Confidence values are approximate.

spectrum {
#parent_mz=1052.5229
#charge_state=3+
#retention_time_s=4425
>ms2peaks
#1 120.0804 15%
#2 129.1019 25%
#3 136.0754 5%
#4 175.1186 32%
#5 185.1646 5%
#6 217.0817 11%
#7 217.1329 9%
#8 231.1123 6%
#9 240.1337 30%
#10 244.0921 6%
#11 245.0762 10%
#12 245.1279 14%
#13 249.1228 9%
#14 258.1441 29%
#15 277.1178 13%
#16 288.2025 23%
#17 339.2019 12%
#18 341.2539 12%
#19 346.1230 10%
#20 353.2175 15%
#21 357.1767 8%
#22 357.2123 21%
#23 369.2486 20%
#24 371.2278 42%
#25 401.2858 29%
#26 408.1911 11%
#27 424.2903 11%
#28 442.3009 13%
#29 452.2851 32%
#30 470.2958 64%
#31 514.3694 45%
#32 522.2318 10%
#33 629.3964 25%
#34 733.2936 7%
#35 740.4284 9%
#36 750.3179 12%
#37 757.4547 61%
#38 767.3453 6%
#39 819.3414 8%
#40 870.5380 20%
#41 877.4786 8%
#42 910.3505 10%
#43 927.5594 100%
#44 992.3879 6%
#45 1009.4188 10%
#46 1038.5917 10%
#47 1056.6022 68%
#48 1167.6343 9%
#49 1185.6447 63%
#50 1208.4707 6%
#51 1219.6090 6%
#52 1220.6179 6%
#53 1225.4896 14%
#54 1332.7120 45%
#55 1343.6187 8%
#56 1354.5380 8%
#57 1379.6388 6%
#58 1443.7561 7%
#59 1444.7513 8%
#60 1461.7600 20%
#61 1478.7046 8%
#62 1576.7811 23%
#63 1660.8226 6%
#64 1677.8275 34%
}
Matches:
1) EKIVPFYNGGNC(cam)VTDEFEEGIQDIILR (90%)
Mods: carbamidomethylation on C12
Elemental formula: C140H215N35O46S
Calculated mass: 3154.5281 Da
Mass error: +5.9 ppm
Bonds covered: 20 of 26
Protein: BAG family molecular chaperone regulator 5 (BAG5, Q9UL15)
Location: 107-133
Species: Homo sapiens
Residues whose order the peaks leave open: E1-K2, P5-Y7, N8-N11
Assigned peaks: 120.0804 = imm F, 136.0754 = imm Y, 175.1186 = y1, 217.0817 = internal TD, 217.1329 = internal PF-CO, 240.1337 = b2-H2O, 244.0921 = internal QD, 245.0762 = internal DE, 245.1279 = internal PF, 249.1228 = internal EF-CO, 258.1441 = b2, 277.1178 = internal EF, 288.2025 = y2, 341.2539 = internal KIV, 346.1230 = internal TDE, 353.2175 = b3-H2O, 357.1767 = internal IQD, 371.2278 = b3, 401.2858 = y3, 408.1911 = internal PFY, 442.3009 = a4, 452.2851 = b4-H2O, 470.2958 = b4, 514.3694 = y4, 522.2318 = internal PFYN, 629.3964 = y5, 740.4284 = y6-NH3, 757.4547 = y6, 870.5380 = y7, 877.4786 = b7, 927.5594 = y8, 1038.5917 = y9-H2O, 1056.6022 = y9, 1167.6343 = y10-H2O, 1185.6447 = y10, 1219.6090 = b11, 1220.6179 = b11 isotope, 1332.7120 = y11, 1343.6187 = y23^2+, 1379.6388 = b12, 1443.7561 = y12-H2O, 1444.7513 = y12-H2O isotope, 1461.7600 = y12, 1478.7046 = b13, 1576.7811 = y13, 1677.8275 = y14

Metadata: Sample: Homo sapiens. The protein sample was treated with trypsin for digestion. Tandem mass spectra were obtained by HCD.